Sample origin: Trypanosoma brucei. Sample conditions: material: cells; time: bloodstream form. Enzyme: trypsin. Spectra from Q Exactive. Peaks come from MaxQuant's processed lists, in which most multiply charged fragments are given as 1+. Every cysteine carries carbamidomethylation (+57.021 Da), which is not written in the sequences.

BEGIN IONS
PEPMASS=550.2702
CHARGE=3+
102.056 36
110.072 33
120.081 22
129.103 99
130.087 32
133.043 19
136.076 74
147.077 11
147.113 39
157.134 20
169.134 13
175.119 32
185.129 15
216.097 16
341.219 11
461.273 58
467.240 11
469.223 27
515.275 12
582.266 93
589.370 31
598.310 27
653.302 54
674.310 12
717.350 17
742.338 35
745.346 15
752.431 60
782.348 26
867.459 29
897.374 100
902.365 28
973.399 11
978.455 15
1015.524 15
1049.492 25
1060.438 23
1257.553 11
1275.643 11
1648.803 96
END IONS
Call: RYFDAEDYKSQVK [99%]
PTMs: none
Chemical formula: C74H109N19O24
Calculated mass: 1647.7893 Da
Matched intensity: 69%
Bond coverage: 8 of 12
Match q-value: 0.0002
Species: Trypanosoma brucei
Measured neutral mass: 1647.789 Da
Order taken from the database: R1-F3, S10-V12
Assignments: y1 +K (147.113), y4 +SQV (461.273), y5 +K (589.370), y6 +Y (752.431), y7 +D (867.459), b3 +RYF (467.240), b4 +D (582.266), b5 +A (653.302), b6 +E (782.348), b7 +D (897.374), b8 +Y (1060.438), y1-H2O (129.103), y1-NH3 (130.087), b10-H2O (1257.553), p (1648.803), int(SQ) (216.097), imm E (102.056), imm F (120.081), imm Y (136.076)